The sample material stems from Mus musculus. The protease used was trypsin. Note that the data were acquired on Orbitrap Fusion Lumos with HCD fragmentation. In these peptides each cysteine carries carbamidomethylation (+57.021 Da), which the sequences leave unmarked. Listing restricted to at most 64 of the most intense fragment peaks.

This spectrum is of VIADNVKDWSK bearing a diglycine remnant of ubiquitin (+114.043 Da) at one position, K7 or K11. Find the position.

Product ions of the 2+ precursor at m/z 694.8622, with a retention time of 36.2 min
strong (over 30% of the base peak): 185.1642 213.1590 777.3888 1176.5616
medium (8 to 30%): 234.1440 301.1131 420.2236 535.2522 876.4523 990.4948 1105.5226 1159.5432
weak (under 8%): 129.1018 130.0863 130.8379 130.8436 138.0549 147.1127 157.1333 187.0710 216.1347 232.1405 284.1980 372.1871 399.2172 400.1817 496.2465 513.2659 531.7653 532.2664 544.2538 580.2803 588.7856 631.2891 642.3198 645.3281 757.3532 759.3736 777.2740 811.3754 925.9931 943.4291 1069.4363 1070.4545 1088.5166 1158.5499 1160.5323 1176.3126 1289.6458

The location is K7: VIADNVK(gg)DWSK. y2 at 234.1440, y3 at 420.2236 and y4 at 535.2522 can be matched with the modification on K7, but not with it on K11.

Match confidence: very high, 99%
What each peak is:
129.1018 → y1-H2O
130.0863 → y1-NH3
147.1127 → y1
185.1642 → a2
187.0710 → AD internal
213.1590 → b2
216.1347 → y2-H2O
234.1440 → y2
284.1980 → b3
301.1131 → ADN internal
400.1817 → ADNV internal
420.2236 → y3
513.2659 → b5
535.2522 → y4
544.2538 → y8-H2O++
588.7856 → y9++
645.3281 → y10++
759.3736 → y5-H2O
777.3888 → y5
876.4523 → y6
990.4948 → y7
1105.5226 → y8
1158.5499 → y9-H2O
1159.5432 → y9-NH3
1176.5616 → y9
1289.6458 → y10